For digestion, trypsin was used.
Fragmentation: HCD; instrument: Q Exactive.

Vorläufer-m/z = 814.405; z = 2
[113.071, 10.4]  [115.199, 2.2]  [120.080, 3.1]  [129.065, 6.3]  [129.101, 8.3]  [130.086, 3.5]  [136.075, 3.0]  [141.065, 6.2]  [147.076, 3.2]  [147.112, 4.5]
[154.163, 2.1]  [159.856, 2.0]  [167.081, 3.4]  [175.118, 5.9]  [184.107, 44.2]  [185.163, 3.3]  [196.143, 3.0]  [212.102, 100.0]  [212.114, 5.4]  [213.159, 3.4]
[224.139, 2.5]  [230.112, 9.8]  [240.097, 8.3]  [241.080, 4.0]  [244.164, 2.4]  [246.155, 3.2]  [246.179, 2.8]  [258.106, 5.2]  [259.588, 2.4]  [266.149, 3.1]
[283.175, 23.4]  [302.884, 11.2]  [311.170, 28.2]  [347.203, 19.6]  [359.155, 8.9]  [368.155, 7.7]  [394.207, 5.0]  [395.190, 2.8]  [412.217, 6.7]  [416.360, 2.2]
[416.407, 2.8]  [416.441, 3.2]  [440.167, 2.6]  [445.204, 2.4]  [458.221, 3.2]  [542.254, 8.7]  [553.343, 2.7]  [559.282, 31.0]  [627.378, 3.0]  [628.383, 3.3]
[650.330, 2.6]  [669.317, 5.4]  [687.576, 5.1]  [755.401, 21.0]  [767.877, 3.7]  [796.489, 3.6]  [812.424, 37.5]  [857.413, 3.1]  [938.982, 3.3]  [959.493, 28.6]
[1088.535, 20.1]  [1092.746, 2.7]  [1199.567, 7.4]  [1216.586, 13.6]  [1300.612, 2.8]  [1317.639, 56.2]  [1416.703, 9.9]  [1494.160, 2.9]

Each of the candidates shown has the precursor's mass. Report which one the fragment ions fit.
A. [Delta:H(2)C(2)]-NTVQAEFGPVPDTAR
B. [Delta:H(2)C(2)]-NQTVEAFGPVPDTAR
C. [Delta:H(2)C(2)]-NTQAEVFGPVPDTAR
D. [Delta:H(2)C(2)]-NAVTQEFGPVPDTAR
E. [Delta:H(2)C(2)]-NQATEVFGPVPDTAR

[Delta:H(2)C(2)]-NAVTQEFGPVPDTAR, listed as D.

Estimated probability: 90%
Interpreted peaks: 113.07 -> a1; 120.08 -> immonium F; 141.07 -> b1; 175.12 -> y1; 184.11 -> a2; 212.10 -> b2; 230.11 -> internal-TQ; 240.10 -> internal-QE-H2O; 246.16 -> y2; 258.11 -> internal-QE; 283.18 -> a3; 311.17 -> b3; 347.20 -> y3; 359.16 -> internal-TQE; 394.21 -> b4-H2O; 395.19 -> b4-NH3; 412.22 -> b4; 445.20 -> y4-NH3; 458.22 -> internal-VTQE; 542.25 -> y5-NH3; 559.28 -> y5; 669.32 -> b6; 755.40 -> y7; 812.42 -> y8; 959.49 -> y9; 1088.54 -> y10; 1199.57 -> y11-NH3; 1216.59 -> y11; 1300.61 -> y12-NH3; 1317.64 -> y12; 1416.70 -> y13